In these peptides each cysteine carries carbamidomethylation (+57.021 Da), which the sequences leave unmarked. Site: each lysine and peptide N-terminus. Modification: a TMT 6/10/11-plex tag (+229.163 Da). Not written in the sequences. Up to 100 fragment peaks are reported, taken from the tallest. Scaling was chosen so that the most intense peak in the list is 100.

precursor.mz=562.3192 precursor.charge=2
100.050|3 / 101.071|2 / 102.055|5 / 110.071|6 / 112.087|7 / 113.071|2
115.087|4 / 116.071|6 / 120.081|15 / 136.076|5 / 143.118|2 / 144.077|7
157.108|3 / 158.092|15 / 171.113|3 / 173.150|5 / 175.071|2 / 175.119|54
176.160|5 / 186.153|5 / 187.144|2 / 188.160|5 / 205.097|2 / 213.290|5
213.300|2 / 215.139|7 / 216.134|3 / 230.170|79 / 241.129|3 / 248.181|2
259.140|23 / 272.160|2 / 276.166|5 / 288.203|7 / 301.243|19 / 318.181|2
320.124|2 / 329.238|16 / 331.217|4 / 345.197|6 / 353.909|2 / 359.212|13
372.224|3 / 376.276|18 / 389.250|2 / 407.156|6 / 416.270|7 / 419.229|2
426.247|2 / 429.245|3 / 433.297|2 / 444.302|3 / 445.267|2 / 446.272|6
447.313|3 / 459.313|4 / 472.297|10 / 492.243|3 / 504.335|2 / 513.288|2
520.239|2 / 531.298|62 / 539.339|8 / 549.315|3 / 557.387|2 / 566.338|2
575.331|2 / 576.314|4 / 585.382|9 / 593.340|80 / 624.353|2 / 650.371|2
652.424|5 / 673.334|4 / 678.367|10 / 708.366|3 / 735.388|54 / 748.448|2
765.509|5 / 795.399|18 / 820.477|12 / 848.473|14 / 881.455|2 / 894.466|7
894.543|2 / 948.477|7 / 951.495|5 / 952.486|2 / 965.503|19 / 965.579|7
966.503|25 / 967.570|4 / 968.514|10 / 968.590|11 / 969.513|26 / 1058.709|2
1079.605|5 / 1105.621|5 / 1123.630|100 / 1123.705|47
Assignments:
ion	m/z
parent	1123.63
y5	593.34
intact tag	230.17
b3	531.30
y1	175.12
b5	735.39
y2-NH3	259.14
a1	301.24
y7	795.40
b1	329.24
y1-NH3	158.09
Imm-F	120.08
b6	848.47
a6	820.48
b4	678.37
b2	416.27
Imm-R-NH3	112.09
int. LT	215.14
y4	446.27
int. SDFG	407.16
y2	276.17
y5-NH3	576.31
y3-NH3	372.22
y4-NH3	429.25
y6	708.37
y1-H2O	157.11
int. GL	171.11
y5-H2O	575.33
int. DFG	320.12
int. FGL	318.18
int. GLT	272.16
a4	650.37
int. FG	205.10
b3-H2O	513.29
int. GL-CO	143.12
int. LT-CO	187.14
int. FGLT	419.23
y3	389.25
ID: VSDFGLTR, near certain, 99%
Modified residues: only the fixed ones; Precursor mass error: +0.2 ppm; Matched intensity: 63%; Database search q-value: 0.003; Protein match: Ephrin type-A receptor 1 (EPHA1, P21709); Residues: 765-772; Taxon: Homo sapiens; Precursor neutral mass: 1122.624 Da; Order taken from the database: none

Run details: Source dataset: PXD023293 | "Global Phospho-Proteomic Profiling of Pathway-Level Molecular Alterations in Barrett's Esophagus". The sample is from Homo sapiens. Protease used: trypsin. Mass spectrometer: Q Exactive HF-X. Processing: isotope clusters collapsed and converted to charge 1; other peaks left as measured.